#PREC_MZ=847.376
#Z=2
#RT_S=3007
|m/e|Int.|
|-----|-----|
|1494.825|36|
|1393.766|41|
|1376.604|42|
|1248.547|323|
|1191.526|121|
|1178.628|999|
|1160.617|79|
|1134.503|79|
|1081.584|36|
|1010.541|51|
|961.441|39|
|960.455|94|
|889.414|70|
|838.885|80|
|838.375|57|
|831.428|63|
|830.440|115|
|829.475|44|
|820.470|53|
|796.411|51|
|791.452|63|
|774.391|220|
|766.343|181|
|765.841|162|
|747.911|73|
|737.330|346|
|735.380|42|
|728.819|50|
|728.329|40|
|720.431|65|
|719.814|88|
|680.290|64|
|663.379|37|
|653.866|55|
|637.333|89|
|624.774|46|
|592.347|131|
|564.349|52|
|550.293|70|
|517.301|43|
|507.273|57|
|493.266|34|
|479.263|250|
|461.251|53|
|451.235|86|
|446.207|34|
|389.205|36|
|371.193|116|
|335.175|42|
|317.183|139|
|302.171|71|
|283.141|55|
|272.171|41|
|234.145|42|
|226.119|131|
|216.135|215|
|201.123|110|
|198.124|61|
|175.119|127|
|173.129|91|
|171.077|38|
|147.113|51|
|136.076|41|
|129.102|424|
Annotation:
* 175.119 = y1 +R
* 451.235 = y3 +FE
* 550.293 = y4 +V
* 637.333 = y5 +S
* 774.391 = y6 +H
* 889.414 = y7 +D
* 960.455 = y8 +A
* 1134.503 = y9 +C[+71.0371]
* 1191.526 = y10 +G
* 1248.547 = y11 +G
* 624.774 = y11 2+
* 1376.604 = y12 +Q
* 737.330 = y13 2+ +P
* 765.841 = y14 2+ +G
* 446.207 = b4
* 680.290 = y12-NH3 2+
* 728.329 = y13-H2O 2+
* 728.819 = y13-NH3 2+
* 838.375 = prec-H2O 2+
* 283.141 = internal GPQ
* 136.076 = imm(Y)
* 766.343 = y14 2+ M+1
What it could be: {"YGPQGGC[+71.0371]ADHSVFER": "very likely, 90%"}
Chemical formula: C72H104N22O24S
Explained intensity: 36%
Bond coverage: 13 of 14
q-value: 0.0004
Source protein: Disintegrin and metalloproteinase domain-containing protein 10 (ADAM10, O14672)
Location: 167-181
Protein's organism: Homo sapiens

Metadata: Sample: Homo sapiens. Recorded for this sample: material: anti-Flag immunoprecipitate from whole-cell lysate; extract: Flag affinity pull-down, SDS-PAGE gel bands. Protease used: trypsin. Fragmentation: HCD; instrument: Q Exactive HF.